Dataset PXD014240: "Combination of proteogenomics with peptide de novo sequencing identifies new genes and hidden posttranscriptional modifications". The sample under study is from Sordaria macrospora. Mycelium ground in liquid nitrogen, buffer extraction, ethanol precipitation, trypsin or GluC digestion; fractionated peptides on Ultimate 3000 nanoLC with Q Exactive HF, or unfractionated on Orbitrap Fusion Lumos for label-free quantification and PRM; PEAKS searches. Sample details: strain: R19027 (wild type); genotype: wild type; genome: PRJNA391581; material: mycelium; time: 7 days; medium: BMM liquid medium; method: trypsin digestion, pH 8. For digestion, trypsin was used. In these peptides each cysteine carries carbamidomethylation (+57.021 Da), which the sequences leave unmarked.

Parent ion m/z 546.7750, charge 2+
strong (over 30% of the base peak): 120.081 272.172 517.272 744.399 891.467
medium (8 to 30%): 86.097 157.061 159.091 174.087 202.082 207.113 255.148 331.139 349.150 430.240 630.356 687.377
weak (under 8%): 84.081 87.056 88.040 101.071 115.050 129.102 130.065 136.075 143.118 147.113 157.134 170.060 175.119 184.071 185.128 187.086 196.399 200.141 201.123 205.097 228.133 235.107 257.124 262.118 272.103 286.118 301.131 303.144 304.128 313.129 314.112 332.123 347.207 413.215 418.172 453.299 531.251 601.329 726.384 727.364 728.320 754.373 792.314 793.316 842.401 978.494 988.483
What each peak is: y(1) = 175.119; y(4) = 430.240; y(5) = 517.272; y(6) = 630.356; y(7) = 687.377; y(8) = 744.399; y(9) = 891.467; y(10) = 978.494; b(2) = 202.082; b(3) = 349.150; y(4)-17 = 413.215; y(8)-18 = 726.384; b(2)-18 = 184.071; b(3)-18 = 331.139; b(3)-17 = 332.123; a(1) = 87.056; a(2) = 174.087; int GG = 115.050; int LS = 201.123; int FG = 205.097; int SF-28 = 207.113; int GGL = 228.133; int SF = 235.107; int FGG = 262.118; immonium L/I = 86.097; immonium F = 120.081
Matches:
* NSFGGLSPASR	near certain
Mods: none | Calculated monoisotopic mass: 1091.5360 Da | Bond coverage: 8 of 10 | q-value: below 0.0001 | Species: Sordaria macrospora | Neutral mass: 1091.535 Da | Residues the ladder does not order: P8-S10